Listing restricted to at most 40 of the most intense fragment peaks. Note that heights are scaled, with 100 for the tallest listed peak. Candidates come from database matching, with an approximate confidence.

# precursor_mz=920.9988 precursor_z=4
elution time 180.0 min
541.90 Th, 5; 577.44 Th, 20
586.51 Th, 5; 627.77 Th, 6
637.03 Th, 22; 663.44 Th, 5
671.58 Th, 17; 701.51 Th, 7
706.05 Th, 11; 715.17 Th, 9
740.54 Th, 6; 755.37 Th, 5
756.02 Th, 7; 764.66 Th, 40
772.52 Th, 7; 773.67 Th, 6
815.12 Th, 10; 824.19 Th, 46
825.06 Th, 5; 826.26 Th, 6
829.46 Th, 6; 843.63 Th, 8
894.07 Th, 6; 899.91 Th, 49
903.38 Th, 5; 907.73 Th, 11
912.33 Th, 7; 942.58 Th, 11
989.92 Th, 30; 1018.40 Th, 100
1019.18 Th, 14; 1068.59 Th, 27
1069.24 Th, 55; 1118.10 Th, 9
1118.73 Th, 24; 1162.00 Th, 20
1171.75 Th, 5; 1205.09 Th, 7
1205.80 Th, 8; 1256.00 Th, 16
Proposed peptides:
#1 [+229.1629]-AGSGAGAAGLGTATSSVTGEPIETSPVIHLVTDAK[+229.1629] | fairly high, 90%
Modifications: a TMT 6/10/11-plex tag on the N-terminus and a TMT 6/10/11-plex tag on K35
Theoretical neutral mass: 3679.9674 Da
Precursor error: -0.4 ppm
Explained intensity: 56%
Cleavages seen: 12 of 34
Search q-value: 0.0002
Protein match: Transcription factor E4F1 (E4F1, Q66K89)
Species: Homo sapiens
Measured neutral mass: 3679.966 Da
Order not fixed by the main ion series: A1-A7, G11-A13, E20-V31, T32-K35
Peak identities: b14^2 637.03 | y4 663.44 | b7 701.51 | b17-18^2 764.66 | b8 772.52 | b18-18^2 815.12 | b18^2 824.19 | b9 829.46 | b19-18^2 843.63 | b10 942.58 | y16^2 989.92 | y17^2 1018.40 | y18^2 1068.59 | y19^2 1118.10 | y20^2 1162.00 | y21^2 1205.09 | y22^2 1256.00

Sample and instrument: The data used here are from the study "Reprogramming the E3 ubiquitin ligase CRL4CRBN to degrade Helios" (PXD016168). Taxonomy: Homo sapiens. Recorded for this sample: run type: fraction series; strain: Jurkat; material: cells; health: T-cell acute lymphoblastic leukemia cell line; time: 4 hours; tmt channels: vehicle (DMSO) x3, ALV1 1 µM, ALV2 1 µM; fraction: 24. Proteins were digested with trypsin. Fragmentation: CID; instrument: Orbitrap Fusion Lumos. Fragment masses are of low resolution, good to about 0.5 m/z.